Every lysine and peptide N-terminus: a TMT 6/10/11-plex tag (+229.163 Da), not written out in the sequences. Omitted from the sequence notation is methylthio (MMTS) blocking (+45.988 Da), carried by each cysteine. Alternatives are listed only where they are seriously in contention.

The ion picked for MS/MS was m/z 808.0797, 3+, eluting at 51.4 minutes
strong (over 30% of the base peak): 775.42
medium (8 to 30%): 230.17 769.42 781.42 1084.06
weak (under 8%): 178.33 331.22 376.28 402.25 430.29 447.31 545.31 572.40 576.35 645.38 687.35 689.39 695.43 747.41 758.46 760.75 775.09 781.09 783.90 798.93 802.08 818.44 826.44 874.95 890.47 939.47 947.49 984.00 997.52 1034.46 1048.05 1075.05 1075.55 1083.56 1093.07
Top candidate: TVDTTAEQTSFRIS(ph)EAK
Estimated confidence: confident
Elemental formula: C95[13C]8H171N24[15N]2O38P
Bond coverage: 11 of 16
Species: Mus musculus
Order not fixed by the main ion series: T9-R12, I13-S14
Peak annotations:
ion	m/z
cleaved tag	230.17
b1+	331.22
y1+	376.28
b2+	430.29
y2+	447.31
b3+	545.31
y3+	576.35
y4-H3PO4+	645.38
y10-H3PO4++	689.39
b5+	747.41
y5-H3PO4+	758.46
prec-H3PO4+++	775.42
b12++	783.90
prec-H2O+++	802.08
b6+	818.44
b14-H3PO4++	874.95
y14-H3PO4++	890.47
b7+	947.49
y16-H3PO4++	997.52
b8+	1075.55

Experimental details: Organism(s): Mus musculus. Conditions of this sample: strain: C57BL/6J; material: quadriceps muscle; extract: TiO2 phosphopeptide enrichment (acetyl-lysine flow-through); sex: female; mixed groups: young, aged, aged + Corylin, pooled reference. Enzyme used for proteolysis: trypsin. The measurements were made on Orbitrap Fusion Lumos.